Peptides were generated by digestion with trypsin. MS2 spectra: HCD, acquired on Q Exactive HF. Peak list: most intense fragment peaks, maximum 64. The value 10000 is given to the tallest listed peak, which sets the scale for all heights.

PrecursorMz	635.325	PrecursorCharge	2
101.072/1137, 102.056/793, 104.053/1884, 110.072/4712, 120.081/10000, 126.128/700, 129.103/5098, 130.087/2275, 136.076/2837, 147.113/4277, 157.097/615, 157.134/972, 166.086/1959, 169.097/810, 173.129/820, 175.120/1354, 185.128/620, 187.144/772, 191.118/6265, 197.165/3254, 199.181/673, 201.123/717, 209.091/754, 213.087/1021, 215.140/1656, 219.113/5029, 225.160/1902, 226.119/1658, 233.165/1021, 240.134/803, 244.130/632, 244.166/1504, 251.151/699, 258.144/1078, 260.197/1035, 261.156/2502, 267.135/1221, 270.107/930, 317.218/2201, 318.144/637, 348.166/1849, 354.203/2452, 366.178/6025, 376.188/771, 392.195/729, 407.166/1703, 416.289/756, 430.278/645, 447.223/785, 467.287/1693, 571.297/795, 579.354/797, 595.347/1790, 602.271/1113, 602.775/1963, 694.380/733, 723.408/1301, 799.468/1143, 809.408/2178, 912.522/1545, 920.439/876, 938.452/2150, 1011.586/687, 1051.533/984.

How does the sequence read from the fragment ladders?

The precursor ion at m/z 635.325 carries charge 2+, so its neutral mass is 1268.635 Da.

Starting from water plus a proton (19.018), the y series reads from the C-terminus:
y1 147.113: +128.095 = K
y2 260.197: +113.084 = L/I
y3 317.218: +57.021 = G
y4 416.289: +99.071 = V
y5 579.354: +163.065 = Y
y6 694.380: +115.026 = D
y7 809.408: +115.028 = tentatively D
y8 938.452: +129.044 = E
y9 1051.533: +113.081 = L/I
MH+ - last y ion: 218.11 = possibly A + F

Combined: {218.11}LE{115.028}DYVGLK. These steps give only the mass of each gap. Each L may be isoleucine.

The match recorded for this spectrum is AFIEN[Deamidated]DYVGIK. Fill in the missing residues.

218.11 Da is AF, whose residues add up to 218.106.
115.028 Da is N[Deamidated], whose residues add up to 115.027.
Total: 1268.629 Da calculated, 1268.635 Da from the precursor.

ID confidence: almost certain
Peak assignments: 147.113 y1; 260.197 y2; 317.218 y3; 416.289 y4; 579.354 y5; 694.380 y6; 809.408 y7; 938.452 y8; 1051.533 y9; 219.113 b2; 129.103 y1-H2O; 130.087 y1-NH3; 920.439 y8-H2O; 191.118 a2; 102.056 imm. E; 120.081 imm. F; 136.076 imm. Y